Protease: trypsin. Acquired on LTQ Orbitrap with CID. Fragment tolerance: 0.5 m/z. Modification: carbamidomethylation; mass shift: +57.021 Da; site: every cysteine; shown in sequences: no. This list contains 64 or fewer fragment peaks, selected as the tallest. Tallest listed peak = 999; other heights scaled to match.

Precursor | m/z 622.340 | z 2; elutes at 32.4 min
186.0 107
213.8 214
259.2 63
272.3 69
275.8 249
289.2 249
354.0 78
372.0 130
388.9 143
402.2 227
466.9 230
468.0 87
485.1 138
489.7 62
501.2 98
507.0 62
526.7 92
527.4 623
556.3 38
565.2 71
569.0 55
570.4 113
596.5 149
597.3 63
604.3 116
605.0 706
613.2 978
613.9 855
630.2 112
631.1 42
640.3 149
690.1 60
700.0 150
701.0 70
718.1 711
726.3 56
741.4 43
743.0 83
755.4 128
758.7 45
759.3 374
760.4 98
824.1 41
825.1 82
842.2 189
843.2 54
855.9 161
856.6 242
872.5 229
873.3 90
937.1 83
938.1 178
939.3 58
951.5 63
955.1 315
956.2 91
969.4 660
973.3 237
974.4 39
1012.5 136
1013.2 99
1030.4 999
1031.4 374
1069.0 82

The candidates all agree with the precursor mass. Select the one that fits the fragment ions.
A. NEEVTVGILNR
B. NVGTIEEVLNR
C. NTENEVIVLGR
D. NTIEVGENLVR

B = NVGTIEEVLNR.

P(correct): 0.99
Interpreted peaks: 1030.4 (y9); 613.2 (parent-H2O²⁺); 759.3 (y6); 1031.4 (y9+i); 955.1 (b9); 289.2 (y2); 973.3 (y8); 872.5 (y7); 402.2 (y3); 213.8 (b2); 842.2 (b8); 485.1 (b5); 1012.5 (y9-H2O); 372.0 (b4); 630.2 (y5); 186.0 (a2); 501.2 (y4); 760.4 (y6+i); 956.2 (b9+i); 873.3 (y7+i); 743.0 (b7); 354.0 (b4-H2O); 565.2 (y10²⁺); 726.3 (b7-NH3); 843.2 (b8+i); 631.1 (y5+i); 824.1 (b8-H2O); 974.4 (y8+i); 556.3 (y10-H2O²⁺)